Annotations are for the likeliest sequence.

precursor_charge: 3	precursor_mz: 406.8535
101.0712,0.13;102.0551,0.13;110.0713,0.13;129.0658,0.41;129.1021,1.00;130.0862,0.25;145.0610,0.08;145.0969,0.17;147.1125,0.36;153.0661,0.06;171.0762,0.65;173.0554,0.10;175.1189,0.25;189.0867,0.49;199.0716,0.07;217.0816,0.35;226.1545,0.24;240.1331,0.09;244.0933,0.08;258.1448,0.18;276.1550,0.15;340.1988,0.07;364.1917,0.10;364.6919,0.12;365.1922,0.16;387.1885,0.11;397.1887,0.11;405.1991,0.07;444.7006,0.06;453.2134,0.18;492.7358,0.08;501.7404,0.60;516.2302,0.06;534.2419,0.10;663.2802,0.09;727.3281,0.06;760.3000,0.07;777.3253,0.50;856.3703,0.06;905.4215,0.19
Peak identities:
y1 +K	147.1125
y2 +E	276.1550
y3 +E	405.1991
y4 +E	534.2419
y5 +E	663.2802
y6 +N	777.3253
y7 +K	905.4215
y7++	453.2134
y8++ +P	501.7404
b2 +TD	217.0816
y1-H2O	129.1021
y1-NH3	130.0862
y2-H2O	258.1448
y3-H2O	387.1885
y4-H2O	516.2302
y6-NH3	760.3000
y7-NH3++	444.7006
y8-H2O++	492.7358
b2-H2O	199.0716
a2	189.0867
internal-PK	226.1545
internal-NE	244.0933
internal-PKN	340.1988
internal-PKNEEE	727.3281
immonium E	102.0551
Candidate: TDPKNEEEEK
Match confidence: 0.99
Also possible: n/a
Calculated mass: 1217.5412 Da
Error: -2.1 ppm
Source protein: DBIRD complex subunit ZNF326 (ZNF326, Q5BKZ1)
Residues: 274-283
Organism: Homo sapiens
Measured neutral mass: 1217.539 Da

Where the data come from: Sample from Homo sapiens. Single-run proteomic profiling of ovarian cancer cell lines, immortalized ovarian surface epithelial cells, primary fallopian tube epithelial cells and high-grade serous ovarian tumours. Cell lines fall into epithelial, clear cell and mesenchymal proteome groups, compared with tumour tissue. Experimental condition: material: cell line; strain: TYKNUCP. Digestion of the proteins employed trypsin. Fragmentation by HCD.